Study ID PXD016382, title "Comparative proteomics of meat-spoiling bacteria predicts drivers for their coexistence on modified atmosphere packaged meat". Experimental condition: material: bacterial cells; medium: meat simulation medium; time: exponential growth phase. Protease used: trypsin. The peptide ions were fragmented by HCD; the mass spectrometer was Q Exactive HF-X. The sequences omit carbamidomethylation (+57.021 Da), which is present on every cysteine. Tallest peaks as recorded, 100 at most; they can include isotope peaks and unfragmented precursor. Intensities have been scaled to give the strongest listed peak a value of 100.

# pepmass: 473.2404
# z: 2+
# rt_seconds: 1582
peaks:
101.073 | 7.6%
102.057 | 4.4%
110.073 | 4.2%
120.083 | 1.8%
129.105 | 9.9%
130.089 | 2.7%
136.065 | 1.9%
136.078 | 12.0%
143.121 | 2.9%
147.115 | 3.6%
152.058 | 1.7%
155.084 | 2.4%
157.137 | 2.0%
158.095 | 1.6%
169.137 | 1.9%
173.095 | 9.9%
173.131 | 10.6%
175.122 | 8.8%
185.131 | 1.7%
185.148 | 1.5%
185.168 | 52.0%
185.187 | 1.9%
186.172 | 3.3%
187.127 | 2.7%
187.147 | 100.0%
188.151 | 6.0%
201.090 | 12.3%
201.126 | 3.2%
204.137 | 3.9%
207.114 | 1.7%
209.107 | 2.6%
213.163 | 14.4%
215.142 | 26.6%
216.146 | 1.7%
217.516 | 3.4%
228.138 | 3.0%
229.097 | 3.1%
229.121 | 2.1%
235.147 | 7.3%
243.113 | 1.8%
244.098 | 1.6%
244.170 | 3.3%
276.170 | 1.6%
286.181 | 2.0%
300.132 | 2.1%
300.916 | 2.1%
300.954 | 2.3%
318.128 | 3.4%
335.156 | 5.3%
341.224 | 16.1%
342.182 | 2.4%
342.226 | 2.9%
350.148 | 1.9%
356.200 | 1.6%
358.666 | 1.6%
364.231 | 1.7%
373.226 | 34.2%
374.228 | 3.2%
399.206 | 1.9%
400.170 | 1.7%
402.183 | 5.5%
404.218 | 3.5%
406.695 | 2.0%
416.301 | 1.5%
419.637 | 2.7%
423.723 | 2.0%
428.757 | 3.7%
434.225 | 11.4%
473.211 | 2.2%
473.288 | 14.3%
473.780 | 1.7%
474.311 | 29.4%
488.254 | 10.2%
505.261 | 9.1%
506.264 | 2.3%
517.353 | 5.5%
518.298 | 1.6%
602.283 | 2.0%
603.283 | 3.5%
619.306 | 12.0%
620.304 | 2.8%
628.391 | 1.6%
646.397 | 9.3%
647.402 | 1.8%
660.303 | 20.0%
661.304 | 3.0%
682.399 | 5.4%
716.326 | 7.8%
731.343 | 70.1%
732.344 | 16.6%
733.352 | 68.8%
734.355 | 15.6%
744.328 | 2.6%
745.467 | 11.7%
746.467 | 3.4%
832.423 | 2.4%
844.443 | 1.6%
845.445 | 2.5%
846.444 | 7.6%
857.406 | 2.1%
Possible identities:
1. TLAGDDPTR | confident
Modified residues: none
Calculated monoisotopic mass: 944.4563 Da
Explained intensity: 38%
Cleavages seen: 7 of 8
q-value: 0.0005
Protein: Pyruvate dehydrogenase E1 component subunit alpha (pdhA, A0A1D2LH44)
Position in protein: 275-283
Species: Brochothrix thermosphacta
Cleavage: one end was not made by the enzyme
Order not shown by the fragments: T1-L2
Labelled peaks: [(187.147, "a2"), (731.343, "y7"), (373.226, "y3"), (215.142, "b2"), (660.303, "y6"), (732.344, "y7 isotope"), (488.254, "y4"), (175.122, "y1"), (188.151, "a2 isotope"), (603.283, "y5"), (374.228, "y3 isotope"), (661.304, "y6 isotope"), (286.181, "b3"), (216.146, "b2 isotope"), (276.170, "y2"), (158.095, "y1-NH3"), (244.098, "int. AGD"), (356.200, "y3-NH3")]